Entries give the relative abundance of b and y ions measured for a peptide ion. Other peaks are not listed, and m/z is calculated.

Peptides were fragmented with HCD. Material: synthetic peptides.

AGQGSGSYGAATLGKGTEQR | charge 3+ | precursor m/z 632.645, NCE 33
<pre>
129.066:21 b2;
175.119:5 y1;
257.124:14 b3;
303.178:17 y2;
314.146:8 b4;
359.696:2 y6++;
388.206:4 y7++;
401.178:2 b5;
432.220:3 y3;
444.749:4 y8++;
495.272:6 y9++;
530.791:9 y10++;
533.268:4 y4;
566.309:10 y11++;
590.289:35 y5;
594.820:49 y12++;
676.352:39 y13++;
718.384:8 y6;
719.868:21 y14++;
748.379:43 y15++;
775.406:40 y7;
791.895:34 y16++;
820.405:100 y17++;
888.490:19 y8;
912.945:3 y19++;
989.537:19 y9;
1060.575:14 y10;
1131.612:5 y11;
1188.633:13 y12
</pre>

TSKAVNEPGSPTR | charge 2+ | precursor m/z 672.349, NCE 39
<pre>
175.119:8 y1;
189.087:6 b2;
317.182:11 b3;
373.219:10 y3;
388.219:32 b4;
460.251:4 y4;
487.287:7 b5;
517.273:5 y5;
578.309:12 y11++;
614.326:100 y6;
621.826:3 y12++;
743.368:21 y7;
857.411:69 y8;
956.480:57 y9;
1027.517:57 y10;
1155.612:6 y11
</pre>

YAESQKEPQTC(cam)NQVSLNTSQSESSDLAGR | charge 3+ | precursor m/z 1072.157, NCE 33
<pre>
175.119:24 y1;
232.140:16 y2;
235.108:55 b2;
303.178:15 y3;
364.150:19 b3;
416.262:100 y4;
579.241:24 b5;
705.353:55 y7;
707.336:21 b6;
782.838:19 b13++;
834.395:23 y8;
836.378:81 b7;
921.427:89 y9;
1049.486:20 y10;
1061.490:18 b9;
1136.518:100 y11;
1237.566:71 y12;
1351.608:93 y13;
1464.693:26 y14;
1551.724:81 y15
</pre>

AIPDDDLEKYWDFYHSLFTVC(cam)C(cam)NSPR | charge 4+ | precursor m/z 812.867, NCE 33
<pre>
175.119:17 y1;
185.128:48 b2;
272.172:20 y2;
359.204:17 y3;
397.158:18 y6++;
446.692:6 y7++;
473.247:27 y4;
633.277:62 y5;
739.337:25 y12++;
793.308:100 y6;
892.376:36 y7;
894.403:17 y14++;
954.926:10 b15++;
993.424:50 y8;
1022.113:32 y24+++;
1126.488:18 y17++;
1140.492:50 y9;
1190.536:15 y18++;
1253.577:23 y10;
1340.609:35 y11;
1477.667:9 y12
</pre>

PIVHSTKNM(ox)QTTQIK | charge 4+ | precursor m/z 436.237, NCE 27
<pre>
147.113:50 y1;
211.144:29 b2;
224.139:88 b4++;
260.197:11 y2;
267.655:12 b5++;
310.213:8 b3;
384.866:9 b10+++;
388.255:8 y3;
403.548:11 y10+++;
418.548:12 b11+++;
433.226:26 y7++;
439.248:11 b8++;
447.271:17 b4;
478.245:43 y12+++;
489.303:56 y4;
511.268:54 y13+++;
512.766:10 b9++;
548.963:100 y14+++;
554.295:24 y9++;
576.795:10 b10++;
590.351:63 y5;
604.819:44 y10++;
627.319:10 b11++;
648.335:87 y11++;
677.843:17 b12++;
716.864:16 y12++;
718.409:12 y6;
741.872:14 b13++
</pre>

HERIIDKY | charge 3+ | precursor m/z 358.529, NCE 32
<pre>
182.081:58 y1;
212.109:26 b3++;
267.109:10 b2;
268.651:13 b4++;
310.176:11 y2;
325.193:19 b5++;
382.706:100 b6++;
423.210:16 b3;
446.754:18 b7++;
536.294:8 b4;
649.378:10 b5;
764.405:28 b6
</pre>

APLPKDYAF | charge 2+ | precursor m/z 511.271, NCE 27
<pre>
166.086:39 y1;
169.097:35 b2;
237.123:8 y2;
282.181:17 b3;
370.684:4 y6++;
400.187:1 y3;
427.226:5 y7++;
428.732:4 b8++;
475.753:24 y8++;
622.356:1 b6;
643.309:3 y5;
740.361:100 y6;
785.419:13 b7;
853.445:25 y7;
856.456:26 b8;
950.498:4 y8
</pre>

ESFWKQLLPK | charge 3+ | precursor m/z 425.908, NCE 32
<pre>
122.586:1 y2++;
147.113:27 y1;
179.128:1 y3++;
217.082:2 b2;
244.166:100 y2;
357.250:18 y3;
363.747:9 y6++;
456.787:10 y7++;
470.334:7 y4;
530.321:3 y8++;
573.837:2 y9++;
598.392:11 y5;
726.487:10 y6;
806.383:1 b6;
912.567:2 y7
</pre>

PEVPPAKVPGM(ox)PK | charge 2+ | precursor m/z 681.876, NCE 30
<pre>
147.113:16 y1;
227.103:40 b2;
244.166:16 y2;
326.171:22 b3;
470.768:9 y9++;
519.294:100 y10++;
545.275:10 y5;
568.828:4 y11++;
644.344:4 y6;
940.528:16 y9;
1037.581:31 y10
</pre>

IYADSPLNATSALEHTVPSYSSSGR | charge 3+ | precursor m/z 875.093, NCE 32
<pre>
136.073:44 immonium Y;
175.119:2 y1;
232.140:1 y2;
277.155:41 b2;
319.172:2 y3;
348.192:8 b3;
406.204:3 y4;
420.696:2 y8++;
463.219:4 b4;
493.237:6 y5;
550.251:4 b5;
589.283:5 y11++;
647.304:1 b6;
653.805:1 y12++;
656.300:3 y6;
710.347:2 y13++;
743.332:4 y7;
745.865:2 y14++;
760.388:1 b7;
789.381:4 y15++;
839.905:10 y16++;
840.385:100 y8;
874.430:1 b8;
875.424:12 y17++;
892.447:1 b17++;
932.445:15 y18++;
939.453:18 y9;
945.468:1 b9;
988.987:6 y19++;
1037.514:38 y20++;
1040.501:21 y10;
1081.030:15 y21++;
1138.543:11 y22++;
1174.062:21 y23++;
1177.560:21 y11;
1255.593:3 y24++;
1306.602:15 y12;
1419.686:10 y13;
1490.723:6 y14;
1577.755:7 y15;
1678.803:6 y16;
1749.840:2 y17;
1863.883:1 y18
</pre>

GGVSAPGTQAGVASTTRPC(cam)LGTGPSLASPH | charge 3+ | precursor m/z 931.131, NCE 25
<pre>
156.077:1 y1;
214.119:2 b3;
253.130:5 y2;
301.151:3 b4;
340.162:1 y3;
372.188:19 b5;
411.199:1 y4;
526.262:1 b7;
627.310:2 b8;
749.884:1 b17++;
755.368:2 b9;
775.891:1 y15++;
826.405:3 b10;
826.415:3 y16++;
869.931:3 y17++;
905.449:6 y18++;
954.983:1 y19++;
982.495:2 b12;
983.494:9 y20++;
1019.013:8 y21++;
1083.042:4 y22++;
1133.566:2 y23++;
1162.077:5 y24++;
1210.603:100 y25++;
1246.122:5 y26++;
1289.638:4 y27++;
1293.626:1 y13
</pre>

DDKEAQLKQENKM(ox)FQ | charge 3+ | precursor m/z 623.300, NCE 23
<pre>
147.076:100 y1;
231.061:9 b2;
294.145:25 y2;
359.156:6 b3;
441.180:11 y3;
464.740:8 b8++;
470.713:16 y7++;
488.199:17 b4;
528.770:22 b9++;
534.761:15 y8++;
559.236:6 b5;
569.275:11 y4;
591.303:19 y9++;
593.291:27 b10++;
650.312:5 b11++;
655.332:13 y10++;
683.318:13 y5;
687.294:9 b6;
690.851:50 y11++;
714.360:22 b12++;
755.372:65 y12++;
787.878:19 b13++;
800.378:20 b7;
812.361:18 y6;
819.419:9 y13++;
861.412:67 b14++;
928.473:9 b8;
940.419:15 y7
</pre>

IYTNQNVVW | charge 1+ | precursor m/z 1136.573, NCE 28
<pre>
277.155:13 b2;
304.166:7 y2;
378.202:8 b3;
492.245:9 b4;
620.304:36 b5;
734.347:52 b6;
833.415:100 b7;
932.484:32 b8
</pre>

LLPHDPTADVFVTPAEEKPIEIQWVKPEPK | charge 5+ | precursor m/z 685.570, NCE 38
<pre>
147.113:18 y1;
187.108:18 y3++;
227.175:24 b2;
244.166:100 y2;
337.187:8 b6++;
442.255:6 y7++;
470.261:62 y4;
480.743:9 b9++;
506.285:3 y8++;
576.314:13 b5;
598.356:34 y5;
673.367:18 b6;
673.370:18 y17+++;
697.424:21 y6;
707.053:7 y18+++;
732.417:13 y12++;
767.398:8 b21+++;
774.414:5 b7;
796.464:5 y13++;
883.504:23 y7;
925.507:8 y15++;
960.479:33 b9;
961.025:6 y16++;
1009.552:17 y17++;
1011.562:8 y8;
1059.547:16 b10;
1060.075:4 y18++;
1109.609:5 y19++;
1124.646:5 y9;
1206.615:7 b11;
1253.689:7 y10;
1463.826:24 y12
</pre>